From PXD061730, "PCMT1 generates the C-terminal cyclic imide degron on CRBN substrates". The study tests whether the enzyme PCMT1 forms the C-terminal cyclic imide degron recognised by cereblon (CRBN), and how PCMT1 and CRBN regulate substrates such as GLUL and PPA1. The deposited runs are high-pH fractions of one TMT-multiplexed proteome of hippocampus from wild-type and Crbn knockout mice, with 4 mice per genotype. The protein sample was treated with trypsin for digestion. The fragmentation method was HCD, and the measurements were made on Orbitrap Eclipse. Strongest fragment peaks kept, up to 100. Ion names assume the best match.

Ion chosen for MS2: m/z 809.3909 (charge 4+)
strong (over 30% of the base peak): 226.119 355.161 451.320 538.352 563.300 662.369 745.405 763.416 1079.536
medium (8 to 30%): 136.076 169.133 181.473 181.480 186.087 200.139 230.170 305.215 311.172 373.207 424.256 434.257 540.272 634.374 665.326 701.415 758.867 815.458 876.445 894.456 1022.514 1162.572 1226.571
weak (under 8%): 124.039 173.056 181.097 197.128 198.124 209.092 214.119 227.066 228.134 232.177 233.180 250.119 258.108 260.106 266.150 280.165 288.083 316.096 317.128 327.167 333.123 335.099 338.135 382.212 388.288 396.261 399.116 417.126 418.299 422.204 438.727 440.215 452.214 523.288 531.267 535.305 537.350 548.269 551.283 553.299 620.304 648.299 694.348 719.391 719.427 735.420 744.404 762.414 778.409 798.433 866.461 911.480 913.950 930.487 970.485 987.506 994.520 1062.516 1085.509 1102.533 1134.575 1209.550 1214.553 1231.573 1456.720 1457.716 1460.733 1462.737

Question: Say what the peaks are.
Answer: y1 451.320; y2 538.352; y3 701.415; y4 815.458; y5 930.487; y6 987.506; y7 1102.533; y8 1231.573; b1 434.257; b2 563.300; b3 662.369; b4 763.416; b5 894.456; b6 1022.514; b7 1079.536; b8 1226.571; y4-NH3 798.433; y6-NH3 970.485; y7-NH3 1085.509; y8-NH3 1214.553; b4-H2O 745.405; b5-H2O 876.445; b7-NH3 1062.516; b8-CH4SO 1162.572; b8-NH3 1209.550; a2 535.305; a3 634.374; a4 735.420; a5 866.461; a6 994.520; int(PV-CO) 169.133; int(DG) 173.056; int(QG) 186.087; int(PV) 197.128; int(PQ-CO) 198.124; int(NI-CO) 200.139; int(VN) 214.119; int(PQ) 226.119; int(NI) 228.134; int(QE) 258.108; int(MQ) 260.106; int(DGD) 288.083; int(PVN) 311.172; int(MQG) 317.128; int(QGM[Oxidation]) 333.123; int(PQE) 355.161; int(EDGD) 417.126; int(PVNI) 424.256; int(EPVN) 440.215; int(PQEP) 452.214; int(PQEPV) 551.283; int(PVNIE) 553.299; int(PQEPVN) 665.326; Y immonium 136.076; whole tag 305.215

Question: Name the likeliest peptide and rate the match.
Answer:
* [TMTpro]-EEVTMQGM[Oxidation]PQEPVNIEDGDNYSK[TMTpro] (prob. 99%)

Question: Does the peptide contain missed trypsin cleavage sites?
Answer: None present.

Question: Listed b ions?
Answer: b1, b2, b3, b4, b5, b6, b7 and b8.

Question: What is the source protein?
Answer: Ankyrin-2 (Ank2, Q8C8R3, Mus musculus), residues 3857 to 3879.

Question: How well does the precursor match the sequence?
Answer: Since the calculated m/z is 809.3911, the error works out to -0.3 ppm.